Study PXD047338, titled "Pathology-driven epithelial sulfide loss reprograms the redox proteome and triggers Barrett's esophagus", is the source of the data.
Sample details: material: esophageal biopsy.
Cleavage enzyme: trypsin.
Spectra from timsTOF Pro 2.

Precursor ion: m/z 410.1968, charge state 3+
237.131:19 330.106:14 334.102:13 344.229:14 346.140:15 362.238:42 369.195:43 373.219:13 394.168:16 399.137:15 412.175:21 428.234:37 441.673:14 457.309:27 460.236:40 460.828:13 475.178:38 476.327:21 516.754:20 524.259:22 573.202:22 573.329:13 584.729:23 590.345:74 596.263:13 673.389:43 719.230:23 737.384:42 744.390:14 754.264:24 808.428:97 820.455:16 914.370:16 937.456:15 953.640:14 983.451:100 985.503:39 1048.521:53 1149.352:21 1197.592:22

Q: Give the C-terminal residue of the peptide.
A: That is lysine (K).

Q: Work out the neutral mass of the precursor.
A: Mass (neutral) 1227.569 Da, computed as (m/z − 1.00728) × 3.

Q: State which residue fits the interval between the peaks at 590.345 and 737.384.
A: They sit 147.039 apart, and that matches methionine (M) with oxidation (residue mass 147.035).

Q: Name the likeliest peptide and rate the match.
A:
  YQEAM[Oxidation]DISKK (0.98)

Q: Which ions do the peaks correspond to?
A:
| m/z | ion |
|---|---|
| 344.23 | y3-H2O |
| 362.24 | y3 |
| 369.20 | y6^2 |
| 457.31 | y4-H2O |
| 460.24 | y8-H2O^2 |
| 475.18 | b4-NH3 |
| 524.26 | y9-H2O^2 |
| 573.33 | y5-NH3 |
| 590.35 | y5 |
| 673.39 | y6-CH4SO |
| 737.38 | y6 |
| 754.26 | b6 |
| 808.43 | y7 |
| 937.46 | y8 |